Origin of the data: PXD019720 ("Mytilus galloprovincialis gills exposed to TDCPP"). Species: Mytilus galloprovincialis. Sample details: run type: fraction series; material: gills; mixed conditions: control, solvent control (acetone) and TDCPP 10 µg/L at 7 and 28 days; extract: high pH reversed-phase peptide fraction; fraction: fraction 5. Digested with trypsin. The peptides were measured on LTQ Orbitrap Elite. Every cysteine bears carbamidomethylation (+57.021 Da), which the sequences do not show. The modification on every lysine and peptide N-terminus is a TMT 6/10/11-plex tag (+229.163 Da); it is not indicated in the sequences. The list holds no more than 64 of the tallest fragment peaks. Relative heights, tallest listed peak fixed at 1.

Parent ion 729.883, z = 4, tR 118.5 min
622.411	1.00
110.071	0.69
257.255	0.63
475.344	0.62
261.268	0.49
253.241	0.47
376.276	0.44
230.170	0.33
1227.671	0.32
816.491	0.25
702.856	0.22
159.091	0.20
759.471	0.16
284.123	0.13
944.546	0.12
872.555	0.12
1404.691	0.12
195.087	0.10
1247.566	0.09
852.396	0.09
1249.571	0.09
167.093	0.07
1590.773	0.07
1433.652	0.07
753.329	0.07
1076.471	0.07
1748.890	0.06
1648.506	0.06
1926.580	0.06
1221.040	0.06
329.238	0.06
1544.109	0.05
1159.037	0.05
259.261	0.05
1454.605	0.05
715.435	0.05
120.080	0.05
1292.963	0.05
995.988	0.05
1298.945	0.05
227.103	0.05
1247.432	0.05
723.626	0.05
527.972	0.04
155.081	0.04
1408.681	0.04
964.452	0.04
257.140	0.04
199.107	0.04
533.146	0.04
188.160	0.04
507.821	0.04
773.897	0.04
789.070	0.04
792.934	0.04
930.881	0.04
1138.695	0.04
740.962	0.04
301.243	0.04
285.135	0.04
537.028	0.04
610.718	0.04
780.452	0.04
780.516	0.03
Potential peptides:
1. VGKEPCCDWVGPEGAGHFVK	0.99
Formula: C122[13C]12H205N30[15N]3O35S2
Matched intensity: 61%
Bond coverage: 11 of 19
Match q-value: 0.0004
Protein: 6-phosphogluconate dehydrogenase, decarboxylating (MGAL_10B021916, A0A8B6H4C2)
Residues: 211-230
Organism: Mytilus galloprovincialis
Neutral mass: 2915.503 Da
Residues whose order the peaks leave open: G2-E4, P5-D8, G11-E13, G14-A15
Marked peaks: 110.071 = imm(H) | 120.080 = imm(F) | 155.081 = internal-GP | 159.091 = imm(W) | 167.093 = internal-GH-CO | 195.087 = internal-GH | 199.107 = internal-EP-CO | 227.103 = internal-EP | 230.170 = intact tag | 257.140 = internal-HF-CO | 284.123 = internal-GPE | 285.135 = internal-HF | 301.243 = a1 | 329.238 = b1 | 376.276 = y1 | 475.344 = y2 | 533.146 = internal-PCCD | 622.411 = y3 | 702.856 = b8++ | 759.471 = y4 | 816.491 = y5 | 872.555 = b4 | 944.546 = y7 | 1227.671 = y10 | 1404.691 = b8 | 1590.773 = b9